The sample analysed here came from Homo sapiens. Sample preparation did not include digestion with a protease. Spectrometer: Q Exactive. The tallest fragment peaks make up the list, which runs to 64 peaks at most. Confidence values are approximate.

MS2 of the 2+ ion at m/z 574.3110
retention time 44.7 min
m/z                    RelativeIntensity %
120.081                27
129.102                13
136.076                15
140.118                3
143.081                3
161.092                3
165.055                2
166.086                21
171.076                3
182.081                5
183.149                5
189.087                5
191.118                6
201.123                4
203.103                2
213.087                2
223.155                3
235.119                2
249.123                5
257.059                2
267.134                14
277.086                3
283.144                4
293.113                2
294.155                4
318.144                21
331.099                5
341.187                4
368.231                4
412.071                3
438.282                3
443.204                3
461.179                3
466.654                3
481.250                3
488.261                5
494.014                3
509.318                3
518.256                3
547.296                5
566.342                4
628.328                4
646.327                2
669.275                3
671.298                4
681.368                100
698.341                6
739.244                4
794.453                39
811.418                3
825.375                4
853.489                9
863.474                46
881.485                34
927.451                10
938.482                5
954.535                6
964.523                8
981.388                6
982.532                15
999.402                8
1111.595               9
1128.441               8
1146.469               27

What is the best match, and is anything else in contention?
RPIAAGDISTF, probability 0.99

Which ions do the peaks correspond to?
b7	681.368
b9-H2O	863.474
b8	794.453
b9	881.485
immonium F	120.081
y1	166.086
b10	982.532
y2	267.134
a9	853.489
b10-H2O	964.523
a10	954.535
int(ST)	189.087
y2-H2O	249.123
b7^2+	341.187
int(IS)	201.123
b6	566.342
b5	509.318
b4	438.282
int(AA)	143.081
int(ST-H2O)	171.076
int(ST-CO)	161.092

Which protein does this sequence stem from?
4-hydroxybenzoate polyprenyltransferase, mitochondrial (COQ2, Q96H96), residues 147 to 157.

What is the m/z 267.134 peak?
m/z 267.134: y2, the last 2 residues (TF), charge 1+.

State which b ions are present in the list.
b4, b5, b6, b7, b8, b9 and b10.

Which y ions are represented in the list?
y1 and y2.